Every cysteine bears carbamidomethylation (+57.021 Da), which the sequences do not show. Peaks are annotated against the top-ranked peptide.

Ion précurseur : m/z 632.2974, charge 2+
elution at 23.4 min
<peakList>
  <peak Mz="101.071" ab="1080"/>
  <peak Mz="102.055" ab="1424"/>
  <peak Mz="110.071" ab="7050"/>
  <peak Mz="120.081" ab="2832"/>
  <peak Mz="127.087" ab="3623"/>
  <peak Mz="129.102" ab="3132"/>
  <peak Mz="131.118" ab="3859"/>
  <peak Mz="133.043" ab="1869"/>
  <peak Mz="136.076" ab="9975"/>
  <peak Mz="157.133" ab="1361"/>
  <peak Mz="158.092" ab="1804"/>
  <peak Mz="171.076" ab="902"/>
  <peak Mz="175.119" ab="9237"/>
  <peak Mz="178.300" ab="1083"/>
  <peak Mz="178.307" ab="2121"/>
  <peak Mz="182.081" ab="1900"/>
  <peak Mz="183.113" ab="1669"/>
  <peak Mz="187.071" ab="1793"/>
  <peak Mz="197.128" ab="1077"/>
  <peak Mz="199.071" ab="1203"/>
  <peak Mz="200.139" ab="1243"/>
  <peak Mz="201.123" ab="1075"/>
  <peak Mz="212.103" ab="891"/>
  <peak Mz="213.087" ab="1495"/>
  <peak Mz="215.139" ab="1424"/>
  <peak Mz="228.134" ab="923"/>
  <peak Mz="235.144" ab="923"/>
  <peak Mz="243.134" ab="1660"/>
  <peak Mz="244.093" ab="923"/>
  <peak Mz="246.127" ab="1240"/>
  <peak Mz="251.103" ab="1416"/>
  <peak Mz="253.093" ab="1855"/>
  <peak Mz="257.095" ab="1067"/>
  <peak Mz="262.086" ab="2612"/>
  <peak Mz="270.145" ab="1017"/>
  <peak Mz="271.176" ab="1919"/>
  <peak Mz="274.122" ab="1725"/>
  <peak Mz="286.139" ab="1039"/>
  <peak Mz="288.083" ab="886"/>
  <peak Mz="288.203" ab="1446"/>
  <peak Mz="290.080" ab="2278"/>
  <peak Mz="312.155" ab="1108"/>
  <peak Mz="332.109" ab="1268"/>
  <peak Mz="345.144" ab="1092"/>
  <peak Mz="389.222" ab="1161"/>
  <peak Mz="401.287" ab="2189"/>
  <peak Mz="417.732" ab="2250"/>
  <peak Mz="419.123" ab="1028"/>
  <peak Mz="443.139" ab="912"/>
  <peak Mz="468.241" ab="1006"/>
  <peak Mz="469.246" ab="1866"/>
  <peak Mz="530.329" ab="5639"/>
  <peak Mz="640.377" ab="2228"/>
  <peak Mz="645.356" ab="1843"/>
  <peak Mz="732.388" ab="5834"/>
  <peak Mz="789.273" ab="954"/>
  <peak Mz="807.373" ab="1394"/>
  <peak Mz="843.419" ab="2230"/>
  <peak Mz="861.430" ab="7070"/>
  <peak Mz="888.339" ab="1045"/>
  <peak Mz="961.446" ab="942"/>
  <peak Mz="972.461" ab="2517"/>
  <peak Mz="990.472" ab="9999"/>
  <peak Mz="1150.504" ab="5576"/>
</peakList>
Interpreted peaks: immonium E 102.055, immonium C(cam) 133.043, y1-NH3 158.092, y1 175.119, internal-EL-CO 215.139, internal-EL 243.134, a2 246.127, internal-CE-CO 262.086, y2-NH3 271.176, b2 274.122, y2 288.203, internal-CE 290.080, internal-ESD 332.109, y3 401.287, internal-CEE 419.123, y4 530.329, y5 645.356, y6 732.388, y7-H2O 843.419, y7 861.430, y8-H2O 972.461, y8 990.472, y9 1150.504
Peptide call: ICEESDELIR
Match confidence: 0.99
Modified residues: only the fixed ones
Formula: C51H86N14O21S
Calculated mass: 1262.5813 Da
Share of listed intensity explained: 49%
Bond coverage: 9 of 9
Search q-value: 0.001
Protein: C-type lectin (SpCTL, A0A181C4W2)
Protein positions: 213-222
Stretches of unproven order: none

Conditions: The sample derives from Scylla paramamosain. Proteins were digested with trypsin. How were the spectra acquired? On Orbitrap Fusion Lumos, using HCD.